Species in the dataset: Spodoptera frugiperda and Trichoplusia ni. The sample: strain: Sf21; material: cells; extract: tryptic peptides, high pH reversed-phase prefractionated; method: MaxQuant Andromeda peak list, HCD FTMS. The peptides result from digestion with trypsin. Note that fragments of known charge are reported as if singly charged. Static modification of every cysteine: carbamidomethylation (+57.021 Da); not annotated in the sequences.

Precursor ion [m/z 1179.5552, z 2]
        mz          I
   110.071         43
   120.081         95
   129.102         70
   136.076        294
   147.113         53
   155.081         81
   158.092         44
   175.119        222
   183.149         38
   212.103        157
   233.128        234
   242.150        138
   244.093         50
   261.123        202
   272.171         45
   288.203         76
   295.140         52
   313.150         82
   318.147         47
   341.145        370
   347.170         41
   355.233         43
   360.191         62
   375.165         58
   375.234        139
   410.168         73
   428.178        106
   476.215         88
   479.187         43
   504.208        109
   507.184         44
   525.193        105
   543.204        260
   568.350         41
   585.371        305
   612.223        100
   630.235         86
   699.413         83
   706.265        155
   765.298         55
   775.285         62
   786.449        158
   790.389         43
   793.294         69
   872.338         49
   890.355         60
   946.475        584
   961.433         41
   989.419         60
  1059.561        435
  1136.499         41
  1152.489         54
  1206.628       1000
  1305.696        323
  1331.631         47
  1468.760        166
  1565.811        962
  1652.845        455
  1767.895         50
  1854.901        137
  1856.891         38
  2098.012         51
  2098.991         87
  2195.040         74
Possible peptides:
- YPGGESDSPYVFICSNPISLR 99%
Elemental formula: C105H156N26O34S | Explained intensity: 84% | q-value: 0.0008 | Measured neutral mass: 2357.096 Da
Matched peaks: y1 at 175.12; y2 at 288.20; y3 at 375.23; y5 at 585.37; y6 at 699.41; y7 at 786.45; y8 at 946.48; y9 at 1059.56; y10 at 1206.63; y11 at 1305.70; y12 at 1468.76; y13 at 1565.81; y14 at 1652.85; y16 at 1854.90; y20 at 2195.04; b2 at 261.12; b3 at 318.15; b4 at 375.17; b5 at 504.21; b7 at 706.27; b8 at 793.29; b9 at 890.36; b11 at 1152.49; y1-NH3 at 158.09; y5-NH3 at 568.35; b8-H2O at 775.29; b9-H2O at 872.34; a2 at 233.13; a4 at 347.17; a5 at 476.22; int. PG at 155.08; int. NP at 212.10; int. GGE at 244.09; int. PGGE at 341.15; int. PYV at 360.19; int. PGGES at 428.18; int. PGGESD at 543.20; imm F at 120.08; imm Y at 136.08